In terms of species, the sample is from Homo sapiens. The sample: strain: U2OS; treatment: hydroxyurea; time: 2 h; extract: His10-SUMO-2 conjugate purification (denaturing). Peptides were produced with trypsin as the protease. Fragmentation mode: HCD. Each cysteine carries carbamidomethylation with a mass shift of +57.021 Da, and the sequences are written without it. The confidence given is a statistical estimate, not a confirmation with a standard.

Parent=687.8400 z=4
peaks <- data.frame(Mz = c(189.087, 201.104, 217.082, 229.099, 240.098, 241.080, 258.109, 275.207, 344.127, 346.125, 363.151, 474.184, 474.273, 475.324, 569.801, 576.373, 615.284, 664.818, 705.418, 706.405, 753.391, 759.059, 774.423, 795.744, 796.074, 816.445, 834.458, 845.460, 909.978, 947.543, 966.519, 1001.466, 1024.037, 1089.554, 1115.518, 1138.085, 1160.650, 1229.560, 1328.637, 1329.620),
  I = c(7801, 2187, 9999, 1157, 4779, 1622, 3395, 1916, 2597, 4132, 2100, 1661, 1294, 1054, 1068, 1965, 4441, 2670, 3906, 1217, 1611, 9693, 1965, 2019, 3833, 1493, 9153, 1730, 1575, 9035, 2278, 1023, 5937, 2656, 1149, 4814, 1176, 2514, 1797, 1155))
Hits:
  SEEQPMDLENRSTANVLEETTVKK - confident, 99%
Modifications: none; Chemical formula: C113H190N32O45S; Calculated mass: 2747.3284 Da; Mass error: +0.9 ppm; Share of listed intensity explained: 76%; Residues whose order the peaks leave open: S1-E2, N10-A14, N15-V16, T21-V22
Fragment annotation: a2 = 189.087 | internal PM-28 = 201.104 | b2 = 217.082 | internal PM = 229.099 | internal EQ-18 = 240.098 | internal EQ = 258.109 | y2 = 275.207 | internal PMD = 344.127 | b3 = 346.125 | b4 = 474.184 | y8^2 = 474.273 | y4 = 475.324 | y5 = 576.373 | y6 = 705.418 | y20^3 = 759.059 | y7-18 = 816.445 | y7 = 834.458 | y15^2 = 845.460 | y16^2 = 909.978 | y8 = 947.543 | y17^2 = 966.519 | y18^2 = 1024.037 | y19^2 = 1089.554 | y20^2 = 1138.085 | y10 = 1160.650